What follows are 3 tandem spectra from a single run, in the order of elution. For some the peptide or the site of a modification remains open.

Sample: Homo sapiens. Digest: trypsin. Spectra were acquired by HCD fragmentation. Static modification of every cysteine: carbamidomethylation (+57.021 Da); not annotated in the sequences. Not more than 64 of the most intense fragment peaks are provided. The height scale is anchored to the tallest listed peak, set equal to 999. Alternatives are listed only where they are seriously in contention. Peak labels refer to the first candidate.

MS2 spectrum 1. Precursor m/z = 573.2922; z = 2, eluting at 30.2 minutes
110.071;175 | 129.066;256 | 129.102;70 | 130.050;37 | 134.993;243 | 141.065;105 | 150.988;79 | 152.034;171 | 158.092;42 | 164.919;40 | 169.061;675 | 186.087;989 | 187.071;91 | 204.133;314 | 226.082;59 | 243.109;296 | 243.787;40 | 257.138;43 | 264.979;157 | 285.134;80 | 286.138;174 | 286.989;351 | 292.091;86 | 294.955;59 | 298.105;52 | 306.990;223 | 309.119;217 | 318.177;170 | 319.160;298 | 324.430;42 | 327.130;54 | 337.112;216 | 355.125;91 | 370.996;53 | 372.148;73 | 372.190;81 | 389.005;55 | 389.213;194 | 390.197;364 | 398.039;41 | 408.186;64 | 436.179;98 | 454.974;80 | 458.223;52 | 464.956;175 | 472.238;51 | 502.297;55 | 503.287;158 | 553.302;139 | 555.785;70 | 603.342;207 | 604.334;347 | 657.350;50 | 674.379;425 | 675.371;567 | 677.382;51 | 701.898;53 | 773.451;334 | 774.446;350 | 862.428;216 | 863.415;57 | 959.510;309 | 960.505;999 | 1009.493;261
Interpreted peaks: {"204.133": "y2+ +GK", "319.160": "y3+ +N(+0.98)", "390.197": "y4+ +A", "503.287": "y5+ +I", "604.334": "y6+ +T", "675.371": "y7+ +A", "774.446": "y8+ +V", "960.505": "y10+ +GE", "186.087": "b2+ +GQ", "243.109": "b3+ +G", "372.148": "b4+ +E", "129.102": "y1-H2O+", "372.190": "y4-H2O+", "657.350": "y7-H2O+", "472.238": "y10-NH3++", "169.061": "b2-NH3+", "226.082": "b3-NH3+", "355.125": "b4-NH3+", "158.092": "a2+", "187.071": "internal GE", "286.138": "internal GEV"}
ID: GQGEVATIAN(+0.98)GK
Probability: 98%
Mods: deamidation on N10 | Precursor error: -2.2 ppm | Intensity explained: 51% | Bonds covered: 9 of 11 | Order not fixed by the main ion series: G1-Q2, G11-K12

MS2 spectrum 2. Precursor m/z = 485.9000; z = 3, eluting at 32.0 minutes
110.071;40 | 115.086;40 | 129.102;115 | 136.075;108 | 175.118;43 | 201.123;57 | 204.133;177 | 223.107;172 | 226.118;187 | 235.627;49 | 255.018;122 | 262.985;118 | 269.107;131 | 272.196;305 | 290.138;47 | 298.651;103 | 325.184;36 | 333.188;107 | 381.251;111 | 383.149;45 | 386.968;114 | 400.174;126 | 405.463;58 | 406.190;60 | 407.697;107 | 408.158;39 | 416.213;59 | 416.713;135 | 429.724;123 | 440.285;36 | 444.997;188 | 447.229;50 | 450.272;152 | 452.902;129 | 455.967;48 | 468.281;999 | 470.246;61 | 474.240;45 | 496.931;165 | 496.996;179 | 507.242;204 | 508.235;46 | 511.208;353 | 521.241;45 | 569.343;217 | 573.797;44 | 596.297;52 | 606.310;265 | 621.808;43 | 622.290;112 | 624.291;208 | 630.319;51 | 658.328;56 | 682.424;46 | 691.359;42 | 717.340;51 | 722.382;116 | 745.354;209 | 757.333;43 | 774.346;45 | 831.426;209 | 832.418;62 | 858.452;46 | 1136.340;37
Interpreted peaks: {"204.133": "y2+ +GK", "406.190": "y4+ +SD", "507.242": "y5+ +T", "606.310": "y6+ +V", "269.107": "b2+ +MH", "383.149": "b3+ +N", "511.208": "b4+ +Q", "624.291": "b5+ +I", "129.102": "y1-H2O+", "717.340": "y7-H2O+", "407.697": "y8-H2O++", "596.297": "a5+", "110.071": "imm. H"}
ID: MHNQIPQ(+0.98)VTSDGK
Probability: 70%
Lower-ranked matches: MHNQIPQVTSDGK isolated at M+1, 30%

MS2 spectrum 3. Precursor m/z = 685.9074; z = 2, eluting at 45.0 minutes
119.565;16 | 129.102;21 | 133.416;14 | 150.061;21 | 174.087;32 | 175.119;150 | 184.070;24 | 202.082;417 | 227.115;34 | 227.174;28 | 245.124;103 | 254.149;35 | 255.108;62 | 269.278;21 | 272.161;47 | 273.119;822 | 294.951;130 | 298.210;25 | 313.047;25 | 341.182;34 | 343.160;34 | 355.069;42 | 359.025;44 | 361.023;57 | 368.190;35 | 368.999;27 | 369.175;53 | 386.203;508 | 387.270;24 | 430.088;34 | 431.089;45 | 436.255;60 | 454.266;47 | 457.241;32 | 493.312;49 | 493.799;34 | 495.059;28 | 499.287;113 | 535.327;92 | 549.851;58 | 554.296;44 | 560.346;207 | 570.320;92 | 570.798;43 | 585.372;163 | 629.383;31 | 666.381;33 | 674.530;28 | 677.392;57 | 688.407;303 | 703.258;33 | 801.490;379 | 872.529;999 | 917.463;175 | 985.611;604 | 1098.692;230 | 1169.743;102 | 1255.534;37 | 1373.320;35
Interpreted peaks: {"175.119": "y1+ +R", "560.346": "y5+", "688.407": "y6+ +Q", "801.490": "y7+ +L", "872.529": "y8+ +A", "985.611": "y9+ +I", "493.312": "y9++", "1098.692": "y10+ +L", "549.851": "y10++", "1169.743": "y11+ +A", "585.372": "y11++", "202.082": "b2+ +NS", "273.119": "b3+ +A", "386.203": "b4+ +L", "499.287": "b5+ +I", "570.320": "b6+ +A", "184.070": "b2-H2O+", "255.108": "b3-H2O+", "368.190": "b4-H2O+", "369.175": "b4-NH3+", "666.381": "b7-NH3+", "174.087": "a2+", "245.124": "a3+", "677.392": "prec-NH3++", "227.174": "internal LI", "254.149": "internal SAL-H2O", "272.161": "internal SAL", "298.210": "internal ALI"}
ID: NSALIALQGSLKR
Probability: 99%
Mods: none | Precursor error: -2.8 ppm | Intensity explained: 81% | Bonds covered: 8 of 12 | Order not fixed by the main ion series: N1-S2, G9-K12